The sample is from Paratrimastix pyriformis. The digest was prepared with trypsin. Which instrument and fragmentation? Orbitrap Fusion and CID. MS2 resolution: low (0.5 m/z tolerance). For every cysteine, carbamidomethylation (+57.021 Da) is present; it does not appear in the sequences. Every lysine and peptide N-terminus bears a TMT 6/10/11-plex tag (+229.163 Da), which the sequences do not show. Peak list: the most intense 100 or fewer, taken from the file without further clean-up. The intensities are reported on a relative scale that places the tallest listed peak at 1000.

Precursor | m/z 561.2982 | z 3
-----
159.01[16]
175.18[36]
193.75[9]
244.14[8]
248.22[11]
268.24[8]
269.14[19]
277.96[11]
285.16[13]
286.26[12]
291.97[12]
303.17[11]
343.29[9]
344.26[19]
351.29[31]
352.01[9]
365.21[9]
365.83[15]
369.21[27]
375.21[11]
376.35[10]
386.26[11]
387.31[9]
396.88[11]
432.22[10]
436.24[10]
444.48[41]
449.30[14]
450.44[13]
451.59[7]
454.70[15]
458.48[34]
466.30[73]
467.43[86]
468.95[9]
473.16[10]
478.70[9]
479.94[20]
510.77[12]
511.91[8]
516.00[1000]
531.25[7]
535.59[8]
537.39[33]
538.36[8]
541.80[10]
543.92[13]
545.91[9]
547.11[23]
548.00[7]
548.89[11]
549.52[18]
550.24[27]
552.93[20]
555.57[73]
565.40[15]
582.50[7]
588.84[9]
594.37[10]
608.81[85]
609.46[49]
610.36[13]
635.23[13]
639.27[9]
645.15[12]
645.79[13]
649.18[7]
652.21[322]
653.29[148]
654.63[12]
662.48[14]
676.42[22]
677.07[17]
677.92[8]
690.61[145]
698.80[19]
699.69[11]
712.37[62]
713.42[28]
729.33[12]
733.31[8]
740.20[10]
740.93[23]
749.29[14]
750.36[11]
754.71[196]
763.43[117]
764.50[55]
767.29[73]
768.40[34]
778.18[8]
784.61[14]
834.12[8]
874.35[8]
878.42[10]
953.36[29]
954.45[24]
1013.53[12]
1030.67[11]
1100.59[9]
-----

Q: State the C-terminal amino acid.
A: Arginine, i.e. R.

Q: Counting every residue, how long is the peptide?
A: 10 amino acid residues.

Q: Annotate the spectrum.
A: y_1 +R 175.18, y_4 +WYQ 652.21, y_5 +D 767.29, y_6 +W 953.36, b_5++ 458.48, b_6++ +D 516.00, b_7++ +W 608.81, b_8++ +Y 690.61, b_9++ +Q 754.71, b_4-NH3 712.37, p-H2O+++ 555.57, y_4 isotope 653.29, b_4-NH3 isotope 713.42, y_5 isotope 768.40

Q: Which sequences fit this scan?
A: RPVFWDWYQR
Estimated probability: 99%

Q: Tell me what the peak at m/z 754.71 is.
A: Ion b_9++ is the peak at m/z 754.71: the first 9 residues (RPVFWDWYQ), charge 2+.

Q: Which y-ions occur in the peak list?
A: y1, y4, y5 and y6.

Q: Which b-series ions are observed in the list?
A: b5, b6, b7, b8 and b9.